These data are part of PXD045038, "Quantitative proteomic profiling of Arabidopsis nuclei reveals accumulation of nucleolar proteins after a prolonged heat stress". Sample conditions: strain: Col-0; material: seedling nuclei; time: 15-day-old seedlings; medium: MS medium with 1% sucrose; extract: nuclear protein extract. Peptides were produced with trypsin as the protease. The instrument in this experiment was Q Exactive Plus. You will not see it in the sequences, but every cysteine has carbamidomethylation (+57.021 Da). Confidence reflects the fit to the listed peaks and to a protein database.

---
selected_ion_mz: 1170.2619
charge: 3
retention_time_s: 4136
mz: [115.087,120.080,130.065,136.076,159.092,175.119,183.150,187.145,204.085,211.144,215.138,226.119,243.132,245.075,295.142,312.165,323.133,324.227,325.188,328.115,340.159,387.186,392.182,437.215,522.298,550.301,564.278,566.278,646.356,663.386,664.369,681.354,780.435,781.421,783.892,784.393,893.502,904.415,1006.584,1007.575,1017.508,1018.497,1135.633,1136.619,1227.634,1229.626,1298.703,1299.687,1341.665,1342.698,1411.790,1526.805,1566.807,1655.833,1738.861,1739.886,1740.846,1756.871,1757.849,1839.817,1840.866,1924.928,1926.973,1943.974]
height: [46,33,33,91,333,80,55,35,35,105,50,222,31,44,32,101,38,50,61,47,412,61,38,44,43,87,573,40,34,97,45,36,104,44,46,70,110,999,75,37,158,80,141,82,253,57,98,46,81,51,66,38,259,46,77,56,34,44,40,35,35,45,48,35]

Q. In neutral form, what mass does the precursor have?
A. With 1.00728 as the proton mass, (m/z − 1.00728) × 3 = 3507.764 Da.

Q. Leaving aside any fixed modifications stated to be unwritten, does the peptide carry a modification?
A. No, none.

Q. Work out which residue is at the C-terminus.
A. R, arginine.

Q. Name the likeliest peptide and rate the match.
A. TILESHVILEYIDETWPQNPILPQDPYER (prob. 99%)

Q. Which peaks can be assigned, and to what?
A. y1 at 175.119, y4 at 564.278, y5^2 at 340.159, y7 at 904.415, y8 at 1017.508, y10 at 1227.634, y11 at 1341.665, y13 at 1566.807, y13^2 at 783.892, b2 at 215.138, b6 at 681.354, b7 at 780.435, b8 at 893.502, b9 at 1006.584, b10 at 1135.633, b11 at 1298.703, b12 at 1411.790, b13 at 1526.805, b14 at 1655.833, b15 at 1756.871, b15-H2O at 1738.861, b23-H2O^2 at 1342.698, a2 at 187.145, internal PI-CO at 183.150, internal PI at 211.144, internal PQ at 226.119, internal LE at 243.132, internal DE at 245.075, internal PIL at 324.227, internal NPI at 325.188, internal YID at 392.182, internal PQNP at 437.215, internal PQNPI at 550.301, internal PQNPIL at 663.386, internal PILPQD at 664.369, Y immonium at 136.076, W immonium at 159.092, y13^2 isotope at 784.393

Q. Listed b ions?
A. b2, b6, b7, b8, b9, b10, b11, b12, b13, b14 and b15.

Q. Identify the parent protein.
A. Glutathione S-transferase U5 (GSTU5, P46421), residues 65 to 93; it is shared, with other genes numbering 1.